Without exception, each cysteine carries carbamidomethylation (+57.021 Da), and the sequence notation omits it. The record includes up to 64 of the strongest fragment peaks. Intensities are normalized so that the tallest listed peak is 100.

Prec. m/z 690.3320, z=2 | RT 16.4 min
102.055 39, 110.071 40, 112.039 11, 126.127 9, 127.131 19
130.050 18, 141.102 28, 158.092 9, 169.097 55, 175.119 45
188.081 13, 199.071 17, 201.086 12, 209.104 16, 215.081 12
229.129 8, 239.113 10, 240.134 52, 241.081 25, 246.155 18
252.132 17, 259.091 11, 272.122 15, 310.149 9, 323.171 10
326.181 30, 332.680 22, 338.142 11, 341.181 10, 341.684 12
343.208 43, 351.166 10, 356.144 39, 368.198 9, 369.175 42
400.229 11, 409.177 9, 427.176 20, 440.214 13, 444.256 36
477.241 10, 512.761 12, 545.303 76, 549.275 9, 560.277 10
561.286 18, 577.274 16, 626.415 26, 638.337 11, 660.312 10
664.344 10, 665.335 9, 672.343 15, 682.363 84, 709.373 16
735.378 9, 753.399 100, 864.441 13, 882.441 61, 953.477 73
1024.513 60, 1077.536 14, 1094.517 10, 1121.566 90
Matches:
- [Acetyl]-SEPAAEAHTTPAR (0.99)
Modified residues: acetylation on the N-terminus
Chemical formula: C57H90N18O22
Calculated mass: 1378.6477 Da
Intensity explained: 82%
Backbone bonds with an ion: 12 of 12
Protein: MoxR family ATPase (KCV87_09280, A0AA45LAB7)
Location: 2-14
Protein's organism: Actinosynnema pretiosum
Neutral mass: 1378.649 Da
Residues the ladder does not order: none
Assignments: 102.055 is a1 | 110.071 is imm(H) | 130.050 is b1 | 141.102 is int PA-CO | 158.092 is y1-NH3 | 169.097 is int PA | 175.119 is y1 | 201.086 is int AE | 209.104 is int AH | 229.129 is y2-NH3 | 239.113 is int HT | 240.134 is int PAA | 241.081 is b2-H2O | 246.155 is y2 | 259.091 is b2 | 272.122 is int AAE | 310.149 is int AHT | 326.181 is y3-NH3 | 332.680 is y6-H2O^2 | 338.142 is int EAH | 341.684 is y6^2 | 343.208 is y3 | 356.144 is b3 | 368.198 is y7-H2O^2 | 369.175 is int EPAA | 427.176 is b4 | 440.214 is int PAAEA | 444.256 is y4 | 477.241 is y9^2 | 512.761 is y10^2 | 545.303 is y5 | 561.286 is y11^2 | 577.274 is int PAAEAH | 664.344 is y6-H2O | 665.335 is y6-NH3 | 682.363 is y6 | 753.399 is y7 | 882.441 is y8 | 953.477 is y9 | 1024.513 is y10 | 1121.566 is y11

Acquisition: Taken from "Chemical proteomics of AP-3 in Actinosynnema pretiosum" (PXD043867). The sample material stems from Actinosynnema pretiosum. Sample conditions: strain: ATCC 31280; material: mycelium cell lysate; genotype: wild type; extract: photoaffinity probe pull-down, streptavidin enrichment; tmt mix: dead-YNE control probe (126) and QG-YNE AP-3 probe (127). Proteins were subjected to digestion with trypsin. For these measurements the instrument was Orbitrap Fusion Lumos and fragmentation was done by HCD.